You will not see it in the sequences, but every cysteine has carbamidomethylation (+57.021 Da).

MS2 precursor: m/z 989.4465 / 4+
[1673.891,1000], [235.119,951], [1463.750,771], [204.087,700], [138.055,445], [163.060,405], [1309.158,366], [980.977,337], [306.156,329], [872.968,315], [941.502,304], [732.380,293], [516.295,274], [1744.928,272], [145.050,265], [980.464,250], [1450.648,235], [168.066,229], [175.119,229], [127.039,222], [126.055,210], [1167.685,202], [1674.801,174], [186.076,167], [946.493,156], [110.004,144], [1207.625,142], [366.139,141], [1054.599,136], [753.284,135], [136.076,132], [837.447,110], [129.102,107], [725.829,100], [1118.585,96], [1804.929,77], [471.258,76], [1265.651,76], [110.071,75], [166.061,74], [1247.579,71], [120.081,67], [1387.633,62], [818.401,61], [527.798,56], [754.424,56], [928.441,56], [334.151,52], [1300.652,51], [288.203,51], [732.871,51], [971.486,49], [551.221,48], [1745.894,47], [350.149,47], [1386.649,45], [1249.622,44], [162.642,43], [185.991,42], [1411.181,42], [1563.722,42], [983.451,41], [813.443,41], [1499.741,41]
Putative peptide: KIESINQQLLPLGN[Glycan:HexNAc2Hex7]ISDNM[Oxidation]DR (confidence 0.90)
Elemental formula: C159H268N32O81S
Theoretical neutral mass: 3953.7556 Da
Mass error: +0.3 ppm
Share of listed intensity explained: 29%
Protein: Laminin subunit alpha-3 (LAMA3, Q16787)
Residues: 2352-2372
Species: Homo sapiens
Precursor neutral mass: 3953.757 Da
Marked peaks:
175.119	y(1)
551.221	y(4)
753.284	y(6)
1247.579	y(11)
813.443	b(7)
941.502	b(8)
471.258	b(8)²⁺
1054.599	b(9)
527.798	b(9)²⁺
1167.685	b(10)
138.055	oxonium HexNAc fragment
168.066	oxonium HexNAc-2H2O
186.076	oxonium HexNAc-H2O
204.087	oxonium HexNAc
366.139	oxonium HexHexNAc
1207.625	Y0²⁺
1309.158	Y1²⁺

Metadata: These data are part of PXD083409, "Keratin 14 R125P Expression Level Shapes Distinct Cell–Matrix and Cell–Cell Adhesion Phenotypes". Sample organism: Homo sapiens. Sample details: material: integrin adhesion complexes from keratinocytes; time: 72 h culture; extract: DTBP-crosslinked integrin adhesion complex isolation, in-gel trypsin digestion. The digestion used trypsin. Measurements were performed with Q Exactive HF as the instrument.